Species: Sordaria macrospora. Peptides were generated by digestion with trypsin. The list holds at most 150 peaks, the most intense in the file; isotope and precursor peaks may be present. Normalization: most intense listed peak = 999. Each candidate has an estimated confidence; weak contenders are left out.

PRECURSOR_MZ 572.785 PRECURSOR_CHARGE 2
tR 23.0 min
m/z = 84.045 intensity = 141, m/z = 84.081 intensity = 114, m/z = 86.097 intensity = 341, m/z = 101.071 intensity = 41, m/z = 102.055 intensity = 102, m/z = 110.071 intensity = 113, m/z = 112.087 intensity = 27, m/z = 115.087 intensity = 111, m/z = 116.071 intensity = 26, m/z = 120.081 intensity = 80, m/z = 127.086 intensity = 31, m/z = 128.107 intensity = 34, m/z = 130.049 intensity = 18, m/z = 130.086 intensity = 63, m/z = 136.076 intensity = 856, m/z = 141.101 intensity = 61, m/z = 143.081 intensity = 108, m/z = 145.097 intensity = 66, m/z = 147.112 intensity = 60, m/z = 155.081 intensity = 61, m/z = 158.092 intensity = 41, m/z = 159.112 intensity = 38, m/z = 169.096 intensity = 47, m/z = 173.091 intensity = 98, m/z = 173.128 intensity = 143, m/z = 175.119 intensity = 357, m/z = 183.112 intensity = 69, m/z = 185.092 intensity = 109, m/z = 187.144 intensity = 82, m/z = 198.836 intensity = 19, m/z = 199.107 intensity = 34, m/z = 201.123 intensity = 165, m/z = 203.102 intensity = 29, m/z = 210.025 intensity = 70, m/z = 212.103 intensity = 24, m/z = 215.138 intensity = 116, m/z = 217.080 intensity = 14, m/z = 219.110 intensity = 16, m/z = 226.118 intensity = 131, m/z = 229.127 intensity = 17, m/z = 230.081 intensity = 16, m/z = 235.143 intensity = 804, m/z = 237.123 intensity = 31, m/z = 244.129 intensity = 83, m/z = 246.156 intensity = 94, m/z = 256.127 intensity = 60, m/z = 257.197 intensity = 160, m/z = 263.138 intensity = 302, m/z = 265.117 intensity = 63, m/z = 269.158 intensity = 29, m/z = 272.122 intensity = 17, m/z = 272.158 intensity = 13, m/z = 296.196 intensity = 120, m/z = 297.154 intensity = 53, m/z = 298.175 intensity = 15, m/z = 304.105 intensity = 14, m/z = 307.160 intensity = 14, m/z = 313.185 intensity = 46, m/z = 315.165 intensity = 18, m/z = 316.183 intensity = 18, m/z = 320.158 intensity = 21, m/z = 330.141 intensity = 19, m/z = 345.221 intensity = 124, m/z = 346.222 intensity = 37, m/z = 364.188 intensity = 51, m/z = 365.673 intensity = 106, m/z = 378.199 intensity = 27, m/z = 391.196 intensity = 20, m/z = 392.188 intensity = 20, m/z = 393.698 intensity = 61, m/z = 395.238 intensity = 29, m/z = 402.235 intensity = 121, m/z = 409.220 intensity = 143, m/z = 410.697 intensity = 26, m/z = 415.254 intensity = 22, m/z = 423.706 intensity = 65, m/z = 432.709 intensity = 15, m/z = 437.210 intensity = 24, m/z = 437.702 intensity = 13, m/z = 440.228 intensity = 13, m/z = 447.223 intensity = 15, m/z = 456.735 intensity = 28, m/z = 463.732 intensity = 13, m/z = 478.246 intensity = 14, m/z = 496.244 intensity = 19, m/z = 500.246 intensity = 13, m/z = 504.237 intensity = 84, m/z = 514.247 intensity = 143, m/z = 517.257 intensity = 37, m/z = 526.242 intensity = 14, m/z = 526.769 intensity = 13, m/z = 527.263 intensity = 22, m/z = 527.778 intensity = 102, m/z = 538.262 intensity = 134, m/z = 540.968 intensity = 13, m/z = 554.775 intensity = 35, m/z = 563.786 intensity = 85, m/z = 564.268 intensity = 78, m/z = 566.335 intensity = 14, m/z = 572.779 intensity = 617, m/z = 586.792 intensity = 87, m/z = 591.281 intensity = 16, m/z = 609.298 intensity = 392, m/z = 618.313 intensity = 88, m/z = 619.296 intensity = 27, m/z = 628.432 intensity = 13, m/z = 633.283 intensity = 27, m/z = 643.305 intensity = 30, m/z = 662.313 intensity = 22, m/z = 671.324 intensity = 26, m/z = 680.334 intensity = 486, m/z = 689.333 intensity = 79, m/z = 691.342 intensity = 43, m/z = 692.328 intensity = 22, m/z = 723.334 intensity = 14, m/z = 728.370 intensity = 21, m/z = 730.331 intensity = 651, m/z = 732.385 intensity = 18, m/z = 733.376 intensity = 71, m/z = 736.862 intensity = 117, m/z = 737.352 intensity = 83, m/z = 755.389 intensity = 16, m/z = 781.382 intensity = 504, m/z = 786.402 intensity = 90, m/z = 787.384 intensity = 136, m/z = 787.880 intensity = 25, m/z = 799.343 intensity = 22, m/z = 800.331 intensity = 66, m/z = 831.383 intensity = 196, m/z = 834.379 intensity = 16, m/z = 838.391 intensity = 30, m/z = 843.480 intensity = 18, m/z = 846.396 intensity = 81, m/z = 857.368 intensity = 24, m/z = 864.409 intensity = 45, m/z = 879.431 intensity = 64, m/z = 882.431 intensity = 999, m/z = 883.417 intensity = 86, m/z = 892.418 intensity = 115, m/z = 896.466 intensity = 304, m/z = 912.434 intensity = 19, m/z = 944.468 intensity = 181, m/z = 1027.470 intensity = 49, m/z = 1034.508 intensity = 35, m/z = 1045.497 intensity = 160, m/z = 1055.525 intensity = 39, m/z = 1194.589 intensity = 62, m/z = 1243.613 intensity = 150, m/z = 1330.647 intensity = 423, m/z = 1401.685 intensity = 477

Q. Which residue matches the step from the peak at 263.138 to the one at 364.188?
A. The observed gap, 101.050, agrees with the residue mass of threonine (T), 101.048.

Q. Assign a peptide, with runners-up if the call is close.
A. VYTTAAEYAR 0.99

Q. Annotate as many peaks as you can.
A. 175.119 y(1); 246.156 y(2); 409.220 y(3); 538.262 y(4); 609.298 y(5); 680.334 y(6); 781.382 y(7); 391.196 y(7)^2; 882.431 y(8); 1045.497 y(9); 263.138 b(2); 364.188 b(3); 158.092 y(1)-NH3; 229.127 y(2)-NH3; 392.188 y(3)-NH3; 591.281 y(5)-H2O; 432.709 y(8)-H2O^2; 514.247 y(9)-H2O^2; 447.223 b(4)-H2O; 235.143 a(2); 563.786 p-H2O^2; 564.268 p-NH3^2; 115.087 int. AA-CO; 143.081 int. AA; 145.097 int. TA-CO; 155.081 int. TA-H2O; 173.091 int. TA; 185.092 int. TT-H2O; 203.102 int. TT; 226.118 int. TAA-H2O; 237.123 int. YT-CO; 244.129 int. TAA; 265.117 int. YT; 272.122 int. AAE; 84.045 imm. E-H2O; 102.055 imm. E; 112.087 imm. R-NH3; 136.076 imm. Y

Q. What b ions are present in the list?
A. b2 and b3.